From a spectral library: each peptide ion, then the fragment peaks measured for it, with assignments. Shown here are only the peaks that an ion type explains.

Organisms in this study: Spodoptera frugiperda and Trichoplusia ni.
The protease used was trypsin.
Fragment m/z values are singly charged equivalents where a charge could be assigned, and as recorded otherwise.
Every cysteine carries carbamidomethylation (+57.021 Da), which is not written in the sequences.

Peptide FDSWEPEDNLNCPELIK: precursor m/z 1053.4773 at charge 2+
120.081, 309 [F immonium]
129.102, 85 [y1-H2O]
130.086, 116 [y1-NH3]
147.113, 226 [y1]
159.092, 860 [W immonium]
199.107, 118 [int EP-CO]
203.066, 76 [int DS]
227.102, 253 [int EP]
235.108, 103 [a2]
246.124, 382 [int SW-CO]
256.110, 82 [int SW-H2O]
260.197, 152 [y2]
263.102, 502 [b2]
274.119, 472 [int SW]
316.129, 211 [int WE]
332.124, 194 [b3-H2O]
340.186, 233 [int PEL]
342.130, 165 [int PED]
350.134, 461 [b3]
371.135, 217 [int DSW-H2O]
373.281, 125 [y3]
385.150, 70 [int SWE-H2O]
387.133, 81 [int CPE]
389.144, 94 [int DSW]
403.160, 165 [int SWE]
453.270, 78 [int PELI]
456.171, 110 [int PEDN]
500.217, 59 [int SWEP]
518.198, 224 [b4-H2O]
569.257, 127 [int PEDNL]
599.376, 536 [y5]
647.245, 232 [b5-H2O]
683.298, 102 [int PEDNLN]
759.406, 241 [y6]
873.449, 254 [y7]
986.533, 99 [y8]
1100.577, 170 [y9]
1215.604, 135 [y10]
1424.674, 136 [y12-NH3]
1441.697, 999 [y12]
1570.742, 71 [y13]
How sure: near certain

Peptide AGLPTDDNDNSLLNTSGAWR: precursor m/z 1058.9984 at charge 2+
159.092, 49 [W immonium]
171.113, 245 [int GL]
175.119, 368 [y1]
181.097, 100 [int PT-H2O]
199.108, 214 [int PT]
242.150, 87 [b3]
296.125, 159 [int PTD-H2O]
314.135, 343 [int PTD]
344.171, 87 [y2-NH3]
361.199, 248 [y2]
429.162, 415 [int PTDD]
432.236, 96 [y3]
489.257, 322 [y4]
543.205, 117 [int PTDDN]
576.289, 448 [y5]
658.231, 240 [int PTDDND]
659.331, 36 [y6-H2O]
677.337, 510 [y6]
774.358, 134 [y7-NH3]
791.379, 999 [y7]
887.444, 78 [y8-NH3]
904.464, 892 [y8]
1017.549, 402 [y9]
1104.580, 482 [y10]
1201.598, 97 [y11-NH3]
1218.623, 520 [y11]
1316.629, 48 [y12-NH3]
1333.650, 282 [y12]
1430.663, 70 [y13-NH3]
1447.692, 326 [y13]
1545.699, 44 [y14-NH3]
1562.722, 219 [y14]
1677.749, 214 [y15]
1778.797, 163 [y16]
1858.830, 208 [y17-NH3]
1875.852, 330 [y17]
How sure: near certain

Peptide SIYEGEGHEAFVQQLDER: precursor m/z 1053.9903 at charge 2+
110.072, 123 [H immonium]
120.081, 73 [F immonium]
136.076, 451 [Y immonium]
167.093, 45 [int GH-CO]
173.129, 372 [a2]
175.119, 346 [y1]
195.088, 78 [int GH]
201.123, 278 [b2]
229.118, 53 [int LD]
265.118, 63 [int YE-CO]
267.109, 55 [int HE]
287.135, 47 [y2-NH3]
293.113, 181 [int YE]
304.162, 999 [y2]
324.130, 79 [int EGH]
350.135, 85 [int YEG]
364.186, 109 [b3]
419.190, 129 [y3]
485.215, 49 [int HEAF]
532.276, 84 [y4]
660.337, 129 [y5]
770.374, 58 [y6-H2O]
771.365, 96 [y6-NH3]
788.392, 283 [y6]
845.376, 133 [a8]
873.369, 165 [b8]
887.457, 303 [y7]
974.422, 56 [a9]
1002.415, 185 [b9]
1034.527, 253 [y8]
1035.545, 170 [y8 iso1]
1073.455, 130 [b10]
1105.564, 598 [y9]
1216.600, 70 [y10-H2O]
1220.524, 100 [b11]
1234.606, 552 [y10]
1371.665, 310 [y11]
1428.686, 398 [y12]
1557.723, 63 [y13]
1614.751, 380 [y14]
1725.777, 108 [y15-H2O]
1743.793, 151 [y15]
1888.843, 54 [y16-H2O]
1906.855, 233 [y16]
How sure: near certain

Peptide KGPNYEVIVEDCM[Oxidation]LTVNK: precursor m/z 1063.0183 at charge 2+
129.102, 580 [y1-H2O]
130.087, 109 [y1-NH3]
133.043, 91 [C(cam) immonium]
136.076, 102 [Y immonium]
147.113, 208 [y1]
185.165, 87 [int VI-CO]
201.124, 104 [int TV]
212.103, 201 [int PN]
213.160, 226 [int VI]
243.147, 108 [y2-H2O]
244.129, 257 [y2-NH3]
261.156, 999 [y2]
269.125, 105 [int GPN]
360.224, 354 [y3]
375.167, 143 [int PNY]
380.193, 157 [b4-NH3]
432.186, 113 [int GPNY]
461.272, 448 [y4]
504.208, 202 [int PNYE]
560.285, 125 [b5]
574.357, 120 [y5]
603.276, 164 [int PNYEV]
672.299, 145 [b6-NH3]
760.398, 145 [a7]
788.394, 509 [b7]
817.425, 110 [y7-CH4SO]
873.479, 119 [a8]
881.420, 125 [y7]
884.447, 103 [b8-NH3]
901.478, 717 [b8]
932.451, 113 [y8-CH4SO]
996.455, 110 [y8]
1000.547, 721 [b9]
1125.492, 159 [y9]
1129.591, 299 [b10]
1160.563, 249 [y10-CH4SO]
1224.561, 161 [y10]
1244.619, 516 [b11]
1273.646, 236 [y11-CH4SO]
1337.647, 112 [y11]
1372.718, 153 [y12-CH4SO]
1376.641, 208 [a12]
1404.650, 152 [b12]
1436.711, 97 [y12]
1487.683, 107 [b13-CH4SO]
1501.746, 114 [y13-CH4SO]
1701.814, 128 [b15-CH4SO]
2125.032, 559 [prec]
How sure: near certain

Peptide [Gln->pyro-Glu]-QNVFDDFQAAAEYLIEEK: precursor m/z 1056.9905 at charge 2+
120.081, 780 [F immonium]
129.102, 133 [y1-H2O]
130.086, 115 [y1-NH3]
136.075, 44 [Y immonium]
147.113, 212 [y1]
198.087, 24 [a2]
200.103, 25 [int QA]
201.087, 59 [int AE]
226.082, 54 [b2]
235.106, 35 [int FD-CO]
247.144, 36 [int VF]
258.145, 152 [y2-H2O]
263.102, 144 [int FD]
276.155, 204 [y2]
297.155, 591 [a3]
325.150, 999 [b3]
343.162, 25 [int AAAE]
362.170, 93 [int VFD]
364.149, 109 [int AEY]
378.128, 799 [int FDD]
387.186, 438 [y3-H2O]
391.162, 36 [int DFQ]
405.196, 315 [y3]
435.187, 31 [int AAEY]
444.224, 126 [a4]
472.221, 238 [b4]
518.282, 290 [y4]
587.245, 109 [b5]
631.366, 196 [y5]
702.271, 296 [b6]
794.429, 173 [y6]
923.475, 38 [y7]
994.500, 138 [y8]
995.516, 41 [y8 iso1]
1031.423, 31 [b9-NH3]
1048.440, 184 [b9]
1065.551, 185 [y9]
1136.585, 353 [y10]
How sure: near certain

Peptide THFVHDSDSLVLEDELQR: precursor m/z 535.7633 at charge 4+
110.072, 226 [H immonium]
120.081, 402 [F immonium]
175.119, 365 [y1]
201.123, 75 [int SL]
215.139, 105 [int LE-CO]
217.082, 58 [int ED-CO]
227.067, 55 [int ED-H2O]
239.114, 250 [b2]
242.150, 72 [int LQ]
243.133, 83 [int LE]
245.077, 103 [int ED]
286.151, 150 [y2-NH3]
303.178, 193 [y2]
358.160, 69 [int LED]
386.183, 98 [b3]
416.262, 302 [y3]
485.252, 61 [b4]
527.292, 85 [y4-H2O]
545.305, 325 [y4]
622.312, 56 [b5]
660.332, 500 [y5]
737.337, 128 [b6]
771.361, 210 [y6-H2O]
789.373, 461 [y6]
824.370, 84 [b7]
902.458, 202 [y7]
921.385, 73 [b8-H2O]
939.399, 583 [b8]
998.429, 81 [a9]
1008.416, 999 [b9-H2O]
1026.428, 927 [b9]
1111.518, 191 [a10]
1121.501, 392 [b10-H2O]
1139.510, 361 [b10]
How sure: near certain